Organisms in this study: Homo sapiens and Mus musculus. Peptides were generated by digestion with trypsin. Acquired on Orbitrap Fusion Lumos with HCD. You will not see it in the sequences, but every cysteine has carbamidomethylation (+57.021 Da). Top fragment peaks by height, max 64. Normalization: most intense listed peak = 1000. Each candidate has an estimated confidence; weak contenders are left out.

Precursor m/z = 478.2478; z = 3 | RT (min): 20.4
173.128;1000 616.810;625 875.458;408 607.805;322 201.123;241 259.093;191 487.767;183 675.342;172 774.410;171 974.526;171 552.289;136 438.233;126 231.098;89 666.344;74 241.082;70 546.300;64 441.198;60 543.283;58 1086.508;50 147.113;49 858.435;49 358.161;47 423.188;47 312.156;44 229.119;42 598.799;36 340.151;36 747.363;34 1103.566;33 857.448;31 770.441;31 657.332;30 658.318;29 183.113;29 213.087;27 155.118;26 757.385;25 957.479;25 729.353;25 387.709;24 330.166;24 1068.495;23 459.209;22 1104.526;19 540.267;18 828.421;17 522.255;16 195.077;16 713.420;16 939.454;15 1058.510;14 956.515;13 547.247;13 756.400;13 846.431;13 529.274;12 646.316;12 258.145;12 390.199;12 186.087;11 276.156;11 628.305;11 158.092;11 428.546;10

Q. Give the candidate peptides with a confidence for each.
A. TVEEVTVERNEK
ID confidence: 0.99

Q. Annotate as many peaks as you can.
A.
y1 147.11
a2 173.13
b2-H2O 183.11
b2 201.12
int(VE) 229.12
int(EE-CO) 231.10
int(EE-H2O) 241.08
y2-H2O 258.15
int(EE) 259.09
y2 276.16
b3-H2O 312.16
b3 330.17
int(VEE-H2O) 340.15
int(VEE) 358.16
y6++ 387.71
y3 390.20
y7++ 438.23
b4-H2O 441.20
b4 459.21
y8++ 487.77
y4-NH3 529.27
b5-H2O 540.27
y9-H2O++ 543.28
y4 546.30
y9++ 552.29
y10-H2O++ 607.81
y10++ 616.81
y5-H2O 657.33
y5-NH3 658.32
y11++ 666.34
y5 675.34
y6-H2O 756.40
y6-NH3 757.39
y6 774.41
y7-H2O 857.45
y7-NH3 858.44
y7 875.46
y8-H2O 956.52
y8 974.53
y9 1103.57

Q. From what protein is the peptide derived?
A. Tight junction protein 1 (TJP1, Q07157, Homo sapiens), residues 366 to 377.

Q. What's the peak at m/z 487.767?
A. The signal at m/z 487.767 is annotated y8++: the last 8 residues (VTVERNEK), charge 2+.

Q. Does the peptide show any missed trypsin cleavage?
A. The peptide has 1, after R9.